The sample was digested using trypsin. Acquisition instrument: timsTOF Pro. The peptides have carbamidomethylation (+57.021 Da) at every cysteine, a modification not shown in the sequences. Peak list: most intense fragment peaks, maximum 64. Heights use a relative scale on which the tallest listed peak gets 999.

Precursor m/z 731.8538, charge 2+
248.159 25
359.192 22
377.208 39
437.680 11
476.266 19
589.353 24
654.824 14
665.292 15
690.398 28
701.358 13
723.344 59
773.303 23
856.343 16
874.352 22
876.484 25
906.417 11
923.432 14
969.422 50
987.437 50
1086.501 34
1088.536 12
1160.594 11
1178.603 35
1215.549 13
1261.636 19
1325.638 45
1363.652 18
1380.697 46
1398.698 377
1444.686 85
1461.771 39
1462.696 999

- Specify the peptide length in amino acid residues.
  A total of 12 residues.

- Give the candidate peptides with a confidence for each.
  HM(+15.99)SNTWTIVETK
How sure: very high
Next best: n/a

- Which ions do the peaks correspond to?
  248.159 = y(2), 377.208 = y(3), 476.266 = y(4), 589.353 = y(5), 690.398 = y(6), 876.484 = y(7), 1178.603 = y(10), 1325.638 = y(11), 773.303 = b(6), 874.352 = b(7), 437.680 = b(7)++, 987.437 = b(8), 1086.501 = b(9), 1215.549 = b(10), 359.192 = y(3)-H2O, 1160.594 = y(10)-H2O, 1261.636 = y(11)-CH4SO, 856.343 = b(7)-H2O, 923.432 = b(8)-CH4SO, 969.422 = b(8)-H2O, 723.344 = prec-NH3++, 1462.696 = prec

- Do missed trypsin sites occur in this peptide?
  Count: 0.

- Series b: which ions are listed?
  b6, b7, b8, b9 and b10.

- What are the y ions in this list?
  y2, y3, y4, y5, y6, y7, y10 and y11.

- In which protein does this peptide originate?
  Uncharacterized protein (A0A8C1GS12, Cyprinus carpio), residues 106 to 117; the same sequence is also encoded elsewhere (other genes: 3).